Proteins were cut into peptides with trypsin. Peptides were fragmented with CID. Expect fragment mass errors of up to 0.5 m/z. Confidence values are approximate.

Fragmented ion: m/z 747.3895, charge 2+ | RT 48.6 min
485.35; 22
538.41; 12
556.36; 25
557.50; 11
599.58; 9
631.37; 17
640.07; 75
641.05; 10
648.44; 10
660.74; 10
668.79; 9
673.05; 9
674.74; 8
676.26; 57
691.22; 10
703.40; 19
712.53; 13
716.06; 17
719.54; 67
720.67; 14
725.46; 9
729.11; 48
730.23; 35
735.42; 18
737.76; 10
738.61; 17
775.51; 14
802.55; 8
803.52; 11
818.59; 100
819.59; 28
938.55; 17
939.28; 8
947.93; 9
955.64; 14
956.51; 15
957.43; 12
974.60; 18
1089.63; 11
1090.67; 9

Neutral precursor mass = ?
Neutral mass: 1492.764 Da; formula: (m/z − 1.00728) × 2.

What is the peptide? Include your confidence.
IYGADGVVYAPAAAR, probability 0.99

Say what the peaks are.
485.35 -> y5, 538.41 -> y6-H2O, 556.36 -> y6, 557.50 -> y6 M+1, 648.44 -> a7, 676.26 -> b7, 719.54 -> y7, 720.67 -> y7 M+1, 738.61 -> parent-H2O++, 775.51 -> b8, 818.59 -> y8, 819.59 -> y8 M+1, 938.55 -> b9, 974.60 -> y10, 1089.63 -> y11, 1090.67 -> y11 M+1

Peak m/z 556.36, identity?
The peak at m/z 556.36 belongs to y6, i.e. the last 6 residues (APAAAR), charge 1+.

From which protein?
Formate--tetrahydrofolate ligase (fhs, A0A1M5PPP1, Butyrivibrio fibrisolvens), residues 455 to 469.

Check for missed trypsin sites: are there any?
No.